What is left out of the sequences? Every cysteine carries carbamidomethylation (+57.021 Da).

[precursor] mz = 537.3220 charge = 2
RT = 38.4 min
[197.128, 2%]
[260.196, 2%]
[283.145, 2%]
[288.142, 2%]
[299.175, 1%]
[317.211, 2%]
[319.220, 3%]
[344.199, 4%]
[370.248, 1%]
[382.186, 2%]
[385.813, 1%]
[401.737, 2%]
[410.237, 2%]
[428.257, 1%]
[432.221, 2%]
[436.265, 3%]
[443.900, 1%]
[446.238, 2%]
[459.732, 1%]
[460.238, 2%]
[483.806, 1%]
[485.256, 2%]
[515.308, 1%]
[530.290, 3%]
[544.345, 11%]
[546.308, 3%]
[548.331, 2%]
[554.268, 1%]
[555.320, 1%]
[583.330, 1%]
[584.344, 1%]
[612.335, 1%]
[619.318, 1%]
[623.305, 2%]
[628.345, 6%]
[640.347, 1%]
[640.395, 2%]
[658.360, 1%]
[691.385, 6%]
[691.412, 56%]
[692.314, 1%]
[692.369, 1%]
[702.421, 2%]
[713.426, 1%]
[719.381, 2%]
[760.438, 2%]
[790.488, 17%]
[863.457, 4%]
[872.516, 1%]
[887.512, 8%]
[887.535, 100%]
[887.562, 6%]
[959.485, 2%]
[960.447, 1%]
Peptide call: SVPVFVQGLK
Conf.: 0.99
Modified residues: none
Precursor mass error: +1.3 ppm
Share of listed intensity explained: 70%
Bonds covered: 5 of 9
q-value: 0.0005
Taxon: Caulobacter vibrioides
Residues the ladder does not order: S1-V2, V6-G8, L9-K10
What each peak is:
[197.128, 2%] = internal VP
[260.196, 2%] = y2
[283.145, 2%] = n/a
[288.142, 2%] = n/a
[299.175, 1%] = n/a
[317.211, 2%] = n/a
[319.220, 3%] = n/a
[344.199, 4%] = internal PVF
[370.248, 1%] = n/a
[382.186, 2%] = n/a
[385.813, 1%] = n/a
[401.737, 2%] = n/a
[410.237, 2%] = n/a
[428.257, 1%] = n/a
[432.221, 2%] = internal FVQG
[436.265, 3%] = n/a
[443.900, 1%] = n/a
[446.238, 2%] = n/a
[459.732, 1%] = n/a
[460.238, 2%] = n/a
[483.806, 1%] = n/a
[485.256, 2%] = n/a
[515.308, 1%] = n/a
[530.290, 3%] = b5
[544.345, 11%] = y5
[546.308, 3%] = n/a
[548.331, 2%] = n/a
[554.268, 1%] = n/a
[555.320, 1%] = n/a
[583.330, 1%] = n/a
[584.344, 1%] = n/a
[612.335, 1%] = n/a
[619.318, 1%] = n/a
[623.305, 2%] = n/a
[628.345, 6%] = internal PVFVQG
[640.347, 1%] = n/a
[640.395, 2%] = n/a
[658.360, 1%] = n/a
[691.385, 6%] = n/a
[691.412, 56%] = y6
[692.314, 1%] = n/a
[692.369, 1%] = n/a
[702.421, 2%] = n/a
[713.426, 1%] = n/a
[719.381, 2%] = n/a
[760.438, 2%] = n/a
[790.488, 17%] = y7
[863.457, 4%] = n/a
[872.516, 1%] = n/a
[887.512, 8%] = n/a
[887.535, 100%] = y8
[887.562, 6%] = n/a
[959.485, 2%] = n/a
[960.447, 1%] = n/a

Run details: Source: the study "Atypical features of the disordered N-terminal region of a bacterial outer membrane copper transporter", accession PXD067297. The sample analysed here came from Caulobacter vibrioides NA1000. Experimental condition: strain: NA1000; medium: PYE. Enzyme used for proteolysis: trypsin. The instrument in this experiment was timsTOF Pro.